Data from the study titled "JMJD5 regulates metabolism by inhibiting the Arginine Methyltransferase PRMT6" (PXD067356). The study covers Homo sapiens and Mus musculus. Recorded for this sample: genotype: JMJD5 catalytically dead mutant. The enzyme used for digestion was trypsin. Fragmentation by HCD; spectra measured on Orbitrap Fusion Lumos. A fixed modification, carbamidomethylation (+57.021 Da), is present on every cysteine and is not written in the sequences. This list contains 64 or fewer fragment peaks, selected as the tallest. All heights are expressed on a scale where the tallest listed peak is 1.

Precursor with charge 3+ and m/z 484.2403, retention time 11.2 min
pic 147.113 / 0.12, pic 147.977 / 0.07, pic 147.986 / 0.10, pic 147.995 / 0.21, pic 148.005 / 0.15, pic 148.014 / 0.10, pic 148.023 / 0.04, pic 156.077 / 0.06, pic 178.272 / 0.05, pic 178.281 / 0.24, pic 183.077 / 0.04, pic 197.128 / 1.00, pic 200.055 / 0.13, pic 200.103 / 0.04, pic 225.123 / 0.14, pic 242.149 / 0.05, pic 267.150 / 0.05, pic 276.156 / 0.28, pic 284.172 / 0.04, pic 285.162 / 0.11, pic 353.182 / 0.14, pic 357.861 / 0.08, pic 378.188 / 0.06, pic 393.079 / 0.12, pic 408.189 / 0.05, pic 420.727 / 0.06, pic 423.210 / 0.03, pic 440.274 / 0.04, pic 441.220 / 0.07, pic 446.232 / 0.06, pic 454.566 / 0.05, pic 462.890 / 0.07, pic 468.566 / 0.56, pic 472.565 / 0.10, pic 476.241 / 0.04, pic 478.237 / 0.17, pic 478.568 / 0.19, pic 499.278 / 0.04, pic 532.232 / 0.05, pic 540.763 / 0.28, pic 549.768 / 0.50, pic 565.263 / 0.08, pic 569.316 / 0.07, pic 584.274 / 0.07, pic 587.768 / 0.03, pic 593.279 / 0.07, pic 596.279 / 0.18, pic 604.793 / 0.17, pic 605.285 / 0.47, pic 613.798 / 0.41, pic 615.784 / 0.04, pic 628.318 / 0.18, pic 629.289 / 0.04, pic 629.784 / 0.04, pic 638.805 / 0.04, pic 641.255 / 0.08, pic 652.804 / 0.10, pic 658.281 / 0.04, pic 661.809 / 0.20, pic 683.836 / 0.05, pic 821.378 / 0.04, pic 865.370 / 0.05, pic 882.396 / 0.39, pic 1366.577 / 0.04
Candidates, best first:
1. (pyro)-QIQEERDERHK	0.99
Molecular formula: C59H95N21O22
Monoisotopic mass: 1449.6961 Da
Error: +2.1 ppm
Explained intensity: 57%
Bonds covered: 7 of 10
Precursor neutral mass: 1449.699 Da
Stretches of unproven order: Q1-I2, R6-D7
Peak identities:
pic 147.113 / 0.12 = y1, pic 147.977 / 0.07 = unknown, pic 147.986 / 0.10 = unknown, pic 147.995 / 0.21 = unknown, pic 148.005 / 0.15 = unknown, pic 148.014 / 0.10 = unknown, pic 148.023 / 0.04 = unknown, pic 156.077 / 0.06 = unknown, pic 178.272 / 0.05 = unknown, pic 178.281 / 0.24 = unknown, pic 183.077 / 0.04 = unknown, pic 197.128 / 1.00 = a2, pic 200.055 / 0.13 = unknown, pic 200.103 / 0.04 = unknown, pic 225.123 / 0.14 = b2, pic 242.149 / 0.05 = int IQ, pic 267.150 / 0.05 = unknown, pic 276.156 / 0.28 = y4-H2O^2+, pic 284.172 / 0.04 = y2, pic 285.162 / 0.11 = y4^2+, pic 353.182 / 0.14 = b3, pic 357.861 / 0.08 = unknown, pic 378.188 / 0.06 = unknown, pic 393.079 / 0.12 = unknown, pic 408.189 / 0.05 = unknown, pic 420.727 / 0.06 = y6^2+, pic 423.210 / 0.03 = int ERH, pic 440.274 / 0.04 = y3, pic 441.220 / 0.07 = unknown, pic 446.232 / 0.06 = unknown, pic 454.566 / 0.05 = unknown, pic 462.890 / 0.07 = unknown, pic 468.566 / 0.56 = unknown, pic 472.565 / 0.10 = unknown, pic 476.241 / 0.04 = y7-H2O^2+, pic 478.237 / 0.17 = precursor-H2O^3+, pic 478.568 / 0.19 = precursor-NH3^3+, pic 499.278 / 0.04 = unknown, pic 532.232 / 0.05 = unknown, pic 540.763 / 0.28 = y8-H2O^2+, pic 549.768 / 0.50 = y8^2+, pic 565.263 / 0.08 = unknown, pic 569.316 / 0.07 = y4, pic 584.274 / 0.07 = b9^2+, pic 587.768 / 0.03 = unknown, pic 593.279 / 0.07 = unknown, pic 596.279 / 0.18 = unknown, pic 604.793 / 0.17 = y9-H2O^2+, pic 605.285 / 0.47 = y9-NH3^2+, pic 613.798 / 0.41 = y9^2+, pic 615.784 / 0.04 = unknown, pic 628.318 / 0.18 = unknown, pic 629.289 / 0.04 = unknown, pic 629.784 / 0.04 = unknown, pic 638.805 / 0.04 = unknown, pic 641.255 / 0.08 = unknown, pic 652.804 / 0.10 = b10^2+, pic 658.281 / 0.04 = unknown, pic 661.809 / 0.20 = unknown, pic 683.836 / 0.05 = unknown, pic 821.378 / 0.04 = unknown, pic 865.370 / 0.05 = b7-NH3, pic 882.396 / 0.39 = b7, pic 1366.577 / 0.04 = unknown